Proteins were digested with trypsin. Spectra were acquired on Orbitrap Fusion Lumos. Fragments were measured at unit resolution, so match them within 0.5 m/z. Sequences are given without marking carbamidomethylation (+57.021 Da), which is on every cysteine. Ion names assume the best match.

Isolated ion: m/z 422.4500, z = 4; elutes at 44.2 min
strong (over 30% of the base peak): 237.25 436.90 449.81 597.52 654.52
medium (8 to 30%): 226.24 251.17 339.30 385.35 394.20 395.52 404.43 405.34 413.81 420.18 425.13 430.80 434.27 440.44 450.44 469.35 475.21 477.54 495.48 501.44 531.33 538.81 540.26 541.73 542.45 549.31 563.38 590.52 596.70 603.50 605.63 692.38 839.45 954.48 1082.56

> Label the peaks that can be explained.
434.27 y3 +MRK
563.38 y4 +E
692.38 y5 +E
839.45 y6 +F
420.18 y6++
954.48 y7 +D
1082.56 y8 +K
541.73 y8++
404.43 y9+++ +Q
654.52 y10++ +P
436.90 y10+++
475.21 y11+++ +D
425.13 b7++
237.25 a2

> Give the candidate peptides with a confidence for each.
TYDPQKDFEEMRK - 0.99

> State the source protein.
Cytochrome c oxidase subunit 6C (COX6C, A0ABM5GCA5), residues 54 to 66.

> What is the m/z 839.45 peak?
m/z 839.45 = y6; the last 6 residues (FEEMRK), charge 1+.

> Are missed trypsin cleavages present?
2 left uncut: after K6 and R12.

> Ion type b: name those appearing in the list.
b7.